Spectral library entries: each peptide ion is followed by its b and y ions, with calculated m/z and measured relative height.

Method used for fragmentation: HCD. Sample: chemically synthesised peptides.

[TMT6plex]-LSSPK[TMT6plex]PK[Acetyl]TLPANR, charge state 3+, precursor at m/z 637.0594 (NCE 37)
175.119 759 y1
229.130 20 y4^2
289.162 40 y2
343.254 380 b1
360.199 30 y3
430.286 240 b2
457.252 400 y4
469.775 90 y8^2
486.318 999 b5^2
517.318 260 b3
534.845 20 b6^2
570.336 110 y5
619.897 270 b7^2
648.404 180 y9^2
670.421 460 b8^2
671.383 190 y6
696.930 400 y10^2
726.963 410 b9^2
740.446 130 y11^2
783.962 320 y12^2
841.489 110 y7
868.030 220 b12^2
938.542 450 y8
971.629 30 b5
1295.800 40 y9
1392.852 30 y10

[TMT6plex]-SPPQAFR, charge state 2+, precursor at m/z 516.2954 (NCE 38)
175.119 749 y1
309.672 60 y5^2
317.202 869 b1
322.187 60 y2
358.198 170 y6^2
393.224 80 y3
414.255 110 b2
511.308 10 b3
521.283 30 y4
618.336 190 y5
639.366 390 b4
710.403 460 b5
715.389 999 y6
857.472 160 b6

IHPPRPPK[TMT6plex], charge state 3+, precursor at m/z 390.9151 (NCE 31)
251.150 180 b2
285.694 20 y3^2
363.745 40 y4^2
376.276 120 y1
412.271 80 y5^2
460.798 999 y6^2
473.328 40 y2
529.327 20 y7^2
570.381 80 y3

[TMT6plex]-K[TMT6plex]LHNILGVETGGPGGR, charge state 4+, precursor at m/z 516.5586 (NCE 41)
175.119 80 y1
193.611 120 y4^2
222.122 20 y5^2
232.140 20 y2
279.862 40 b3^3
289.162 80 y3
294.218 30 b1^2
317.876 250 b4^3
350.760 80 b2^2
355.571 40 b5^3
386.215 140 y4
412.273 20 b7^3
419.289 410 b3^2
443.236 120 y5
476.311 999 b4^2
500.258 270 y6
532.853 330 b5^2
587.428 40 b1
589.395 130 b6^2
601.305 220 y7
617.905 360 b7^2
667.440 40 b8^2
700.512 20 b2
730.348 110 y8
731.961 20 b9^2
829.416 10 y9
837.571 10 b3
886.438 60 y10
951.614 10 b4
999.522 20 y11

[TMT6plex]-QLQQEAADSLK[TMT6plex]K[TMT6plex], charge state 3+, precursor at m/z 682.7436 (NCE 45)
358.229 999 b1
367.270 20 y2^2
376.276 410 y1
423.812 30 y3^2
467.328 230 y4^2
471.313 400 b2
524.842 20 y5^2
560.361 20 y6^2
595.879 30 y7^2
599.371 370 b3
660.400 10 y8^2
727.430 180 b4
733.534 120 y2
845.001 20 y11^2
846.618 40 y3
856.473 210 b5
927.510 100 b6
933.650 110 y4
998.547 50 b7
1048.677 50 y5
1113.574 110 b8
1119.714 60 y6
1190.751 50 y7
1200.606 50 b9
1313.690 20 b10
1319.793 20 y8
1447.852 20 y9

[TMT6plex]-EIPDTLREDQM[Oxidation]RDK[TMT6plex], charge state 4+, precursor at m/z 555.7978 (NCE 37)
359.213 250 b1
376.276 250 y1
461.753 250 y5^2
472.297 500 b2
491.303 250 y2
512.938 666 y10^3
621.326 250 y13^3
649.843 833 b9^2
684.377 999 b4
713.872 83 b10^2
785.424 83 b5

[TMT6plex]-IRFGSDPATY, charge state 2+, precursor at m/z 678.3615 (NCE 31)
182.081 30 y1
283.129 60 y2
451.219 40 y4
453.256 999 b6^2
501.782 40 b7^2
537.301 90 b8^2
587.825 90 b9^2
905.504 120 b6
1073.594 40 b8